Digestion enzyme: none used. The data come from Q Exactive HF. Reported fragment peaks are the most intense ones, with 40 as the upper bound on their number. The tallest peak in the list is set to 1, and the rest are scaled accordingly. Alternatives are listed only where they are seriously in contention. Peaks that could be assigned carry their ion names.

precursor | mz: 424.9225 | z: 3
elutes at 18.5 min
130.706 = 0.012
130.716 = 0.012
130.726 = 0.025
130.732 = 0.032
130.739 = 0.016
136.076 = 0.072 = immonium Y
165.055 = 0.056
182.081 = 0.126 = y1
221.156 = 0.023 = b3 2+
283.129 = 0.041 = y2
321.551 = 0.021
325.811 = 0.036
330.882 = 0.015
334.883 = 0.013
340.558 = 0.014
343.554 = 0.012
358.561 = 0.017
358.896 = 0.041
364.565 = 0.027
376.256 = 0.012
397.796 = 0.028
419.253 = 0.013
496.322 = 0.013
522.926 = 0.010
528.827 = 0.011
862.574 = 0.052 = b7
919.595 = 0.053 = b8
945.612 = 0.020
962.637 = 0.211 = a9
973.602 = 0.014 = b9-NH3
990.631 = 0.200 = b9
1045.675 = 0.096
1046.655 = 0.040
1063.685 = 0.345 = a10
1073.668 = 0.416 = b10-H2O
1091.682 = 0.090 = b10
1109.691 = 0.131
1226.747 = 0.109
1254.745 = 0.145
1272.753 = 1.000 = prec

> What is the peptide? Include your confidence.
1. RKRPVPKGATY - 99%